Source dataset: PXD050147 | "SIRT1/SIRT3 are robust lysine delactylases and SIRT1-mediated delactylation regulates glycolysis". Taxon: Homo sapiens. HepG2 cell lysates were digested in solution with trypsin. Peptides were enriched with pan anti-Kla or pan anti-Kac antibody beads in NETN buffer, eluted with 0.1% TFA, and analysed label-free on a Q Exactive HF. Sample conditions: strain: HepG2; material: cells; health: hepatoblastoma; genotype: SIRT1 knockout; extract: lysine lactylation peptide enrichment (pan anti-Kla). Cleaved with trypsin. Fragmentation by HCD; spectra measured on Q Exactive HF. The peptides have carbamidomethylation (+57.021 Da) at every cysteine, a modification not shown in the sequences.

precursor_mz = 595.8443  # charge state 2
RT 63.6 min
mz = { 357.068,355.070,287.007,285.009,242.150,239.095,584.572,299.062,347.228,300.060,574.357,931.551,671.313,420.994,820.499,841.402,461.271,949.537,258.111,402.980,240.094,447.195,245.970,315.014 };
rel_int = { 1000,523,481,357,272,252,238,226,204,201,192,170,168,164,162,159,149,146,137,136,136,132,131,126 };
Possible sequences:
1. LQEFVLNK(+72.02)K [fairly high, 85%]
PTMs: lactylation on K8
Elemental formula: C55H91N13O16
Error: +2.8 ppm
Matched intensity: 19%
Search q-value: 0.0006
Protein: Histone deacetylase 4 (HDAC4, P56524)
Species: Homo sapiens
Order not shown by the fragments: L1-Q2, F4-V5, K8-K9
Peak labels:
- 242.150: b2
- 347.228: y2
- 461.271: y3
- 574.357: y4
- 820.499: y6
- 949.537: y7